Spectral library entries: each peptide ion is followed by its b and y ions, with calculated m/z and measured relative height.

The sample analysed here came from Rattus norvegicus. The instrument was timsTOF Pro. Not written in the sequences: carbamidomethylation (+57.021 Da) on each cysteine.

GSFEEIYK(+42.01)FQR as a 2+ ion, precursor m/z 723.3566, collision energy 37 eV
292.129	34	b3
303.178	38	y2
421.172	26	b4
450.246	40	y3
550.214	20	b5
620.352	100	y4
663.298	10	b6
783.415	42	y5
826.362	26	b7
896.499	41	y6
996.467	38	b8
1025.542	12	y7
1154.584	43	y8
1301.652	20	y9

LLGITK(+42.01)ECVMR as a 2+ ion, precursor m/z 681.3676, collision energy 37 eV
227.175	45	b2
284.197	66	b3
306.159	55	y2
397.281	42	b4
405.228	46	y3
498.329	100	b5
565.258	9	y4
694.301	62	y5
864.407	42	y6
965.454	79	y7
1078.538	33	y8
1135.560	50	y9

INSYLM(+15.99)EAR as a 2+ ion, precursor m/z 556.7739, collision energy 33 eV
315.166	28	b3
635.318	38	y5
798.381	18	y6
867.392	18	b7
885.413	100	y7
999.456	8	y8